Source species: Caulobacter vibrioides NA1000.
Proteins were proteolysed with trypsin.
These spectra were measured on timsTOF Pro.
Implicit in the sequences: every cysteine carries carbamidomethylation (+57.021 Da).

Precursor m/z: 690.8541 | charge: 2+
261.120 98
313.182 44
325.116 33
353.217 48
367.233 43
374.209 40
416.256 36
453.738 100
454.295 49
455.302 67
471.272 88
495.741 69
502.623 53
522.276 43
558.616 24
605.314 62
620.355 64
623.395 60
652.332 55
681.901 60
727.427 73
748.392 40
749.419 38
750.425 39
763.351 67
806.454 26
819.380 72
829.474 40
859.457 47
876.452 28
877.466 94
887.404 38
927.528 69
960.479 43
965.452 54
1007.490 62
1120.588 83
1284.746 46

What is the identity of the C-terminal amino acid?
Residue: arginine (R).

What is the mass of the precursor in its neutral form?
1379.694 Da, which is the difference m/z − 1.00728 multiplied by 2.

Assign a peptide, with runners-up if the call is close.
PYLMQQGFIQR
Estimated probability: 99%

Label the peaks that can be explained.
416.256: y3
620.355: y5
748.392: y6
876.452: y7
1007.490: y8
1120.588: y9
261.120: b2
374.209: b3
965.452: b8
859.457: y7-NH3
495.741: y8-NH3++

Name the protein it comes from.
Holliday junction branch migration complex subunit RuvB (ruvB, B8H454), residues 301 to 311.

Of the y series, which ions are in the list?
y3, y5, y6, y7, y8 and y9.

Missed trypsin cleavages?
No.